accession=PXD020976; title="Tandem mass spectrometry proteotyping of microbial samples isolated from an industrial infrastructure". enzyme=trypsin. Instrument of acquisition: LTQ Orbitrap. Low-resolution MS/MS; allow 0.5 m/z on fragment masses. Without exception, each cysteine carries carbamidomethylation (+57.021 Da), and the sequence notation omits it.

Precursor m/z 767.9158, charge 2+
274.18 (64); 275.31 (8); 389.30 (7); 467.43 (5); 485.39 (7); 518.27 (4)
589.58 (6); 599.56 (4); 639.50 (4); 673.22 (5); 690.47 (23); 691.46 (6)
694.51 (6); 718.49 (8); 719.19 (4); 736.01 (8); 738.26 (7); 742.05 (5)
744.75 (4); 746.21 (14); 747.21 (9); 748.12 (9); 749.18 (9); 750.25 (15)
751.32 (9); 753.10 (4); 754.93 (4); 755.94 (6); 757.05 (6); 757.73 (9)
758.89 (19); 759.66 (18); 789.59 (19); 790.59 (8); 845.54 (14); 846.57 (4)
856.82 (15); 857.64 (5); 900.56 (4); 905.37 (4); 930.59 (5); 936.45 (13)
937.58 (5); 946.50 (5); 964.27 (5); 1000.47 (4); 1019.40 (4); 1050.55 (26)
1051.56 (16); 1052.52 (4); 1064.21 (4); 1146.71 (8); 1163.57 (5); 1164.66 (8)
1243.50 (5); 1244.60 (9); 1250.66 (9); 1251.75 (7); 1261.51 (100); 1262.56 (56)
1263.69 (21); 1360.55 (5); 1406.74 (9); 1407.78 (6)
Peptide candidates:
  KGVSINFVTAEDVR (confident)
Explained intensity: 64% | Bonds covered: 11 of 13 | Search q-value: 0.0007 | Measured neutral mass: 1533.817 Da
Peak annotations:
274.18 (64) y(2); 275.31 (8) ?; 389.30 (7) y(3); 467.43 (5) b(5)-H2O; 485.39 (7) b(5); 518.27 (4) y(4)
589.58 (6) ?; 599.56 (4) ?; 639.50 (4) ?; 673.22 (5) ?; 690.47 (23) y(6); 691.46 (6) y(6) isotope
694.51 (6) ?; 718.49 (8) a(7); 719.19 (4) ?; 736.01 (8) ?; 738.26 (7) ?; 742.05 (5) ?
744.75 (4) ?; 746.21 (14) ?; 747.21 (9) ?; 748.12 (9) ?; 749.18 (9) ?; 750.25 (15) ?
751.32 (9) ?; 753.10 (4) ?; 754.93 (4) ?; 755.94 (6) ?; 757.05 (6) ?; 757.73 (9) ?
758.89 (19) parent-H2O^2; 759.66 (18) ?; 789.59 (19) y(7); 790.59 (8) y(7) isotope; 845.54 (14) b(8); 846.57 (4) b(8) isotope
856.82 (15) ?; 857.64 (5) ?; 900.56 (4) ?; 905.37 (4) ?; 930.59 (5) ?; 936.45 (13) y(8)
937.58 (5) y(8) isotope; 946.50 (5) b(9); 964.27 (5) ?; 1000.47 (4) b(10)-NH3; 1019.40 (4) ?; 1050.55 (26) y(9)
1051.56 (16) y(9) isotope; 1052.52 (4) ?; 1064.21 (4) ?; 1146.71 (8) b(11); 1163.57 (5) y(10); 1164.66 (8) ?
1243.50 (5) ?; 1244.60 (9) b(12)-NH3; 1250.66 (9) y(11); 1251.75 (7) y(11) isotope; 1261.51 (100) b(12); 1262.56 (56) b(12) isotope
1263.69 (21) ?; 1360.55 (5) ?; 1406.74 (9) y(13); 1407.78 (6) y(13) isotope